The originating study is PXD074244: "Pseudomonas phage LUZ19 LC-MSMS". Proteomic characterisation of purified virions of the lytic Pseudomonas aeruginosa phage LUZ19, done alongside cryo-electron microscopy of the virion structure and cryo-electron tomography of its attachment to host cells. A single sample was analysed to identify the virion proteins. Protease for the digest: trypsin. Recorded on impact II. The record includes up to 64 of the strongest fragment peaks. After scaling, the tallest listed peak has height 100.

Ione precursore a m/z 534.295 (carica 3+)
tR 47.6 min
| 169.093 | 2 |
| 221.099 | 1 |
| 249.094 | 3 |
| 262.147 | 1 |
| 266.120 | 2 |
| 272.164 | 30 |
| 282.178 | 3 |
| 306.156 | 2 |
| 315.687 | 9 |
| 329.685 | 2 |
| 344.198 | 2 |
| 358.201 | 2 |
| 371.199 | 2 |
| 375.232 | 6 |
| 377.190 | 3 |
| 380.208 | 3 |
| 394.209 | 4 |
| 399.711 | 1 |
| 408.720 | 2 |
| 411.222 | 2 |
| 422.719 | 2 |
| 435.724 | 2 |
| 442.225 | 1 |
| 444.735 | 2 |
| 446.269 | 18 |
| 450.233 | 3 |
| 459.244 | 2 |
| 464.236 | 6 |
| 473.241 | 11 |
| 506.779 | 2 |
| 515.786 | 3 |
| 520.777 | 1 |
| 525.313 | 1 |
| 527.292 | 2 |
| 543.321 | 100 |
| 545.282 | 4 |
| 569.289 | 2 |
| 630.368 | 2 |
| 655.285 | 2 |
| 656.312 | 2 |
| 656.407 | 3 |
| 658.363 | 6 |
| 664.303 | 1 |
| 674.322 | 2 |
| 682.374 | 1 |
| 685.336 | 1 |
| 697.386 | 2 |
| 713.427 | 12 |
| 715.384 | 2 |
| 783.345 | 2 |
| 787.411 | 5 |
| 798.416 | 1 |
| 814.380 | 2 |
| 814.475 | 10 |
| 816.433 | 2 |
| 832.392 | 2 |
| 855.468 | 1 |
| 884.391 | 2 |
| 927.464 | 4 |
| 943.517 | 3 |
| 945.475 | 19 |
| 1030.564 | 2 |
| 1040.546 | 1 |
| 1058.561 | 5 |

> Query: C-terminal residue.
Arginine, i.e. R.

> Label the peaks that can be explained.
249.09 b2, 262.15 y2, 272.16 y5^2, 282.18 int. PAI, 329.69 b6^2, 375.23 y3, 377.19 b3, 394.21 b7^2, 411.22 int. PAIE, 435.72 b8-18^2, 444.74 b8^2, 446.27 y4, 464.24 b9-18^2, 473.24 b9^2, 520.78 b10-18^2, 525.31 y5-18, 543.32 y5, 545.28 b5, 569.29 int. PAIETG, 630.37 a6, 656.41 y6, 658.36 b6, 713.43 y7, 787.41 b7, 814.48 y8, 927.46 b9-18, 943.52 y9, 945.48 b9, 1030.56 a10, 1040.55 b10-18, 1058.56 b10

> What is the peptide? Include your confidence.
(-17.03)-QHKPAIETGLPALSR
Reliability: confident, 99%

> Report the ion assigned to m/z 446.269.
m/z 446.269 is labelled y4, which refers to the last 4 residues (ALSR), charge 1+.

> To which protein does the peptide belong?
Head-tail connector protein (gp30, A9J7B4), residues 407 to 421.

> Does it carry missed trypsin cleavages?
None present.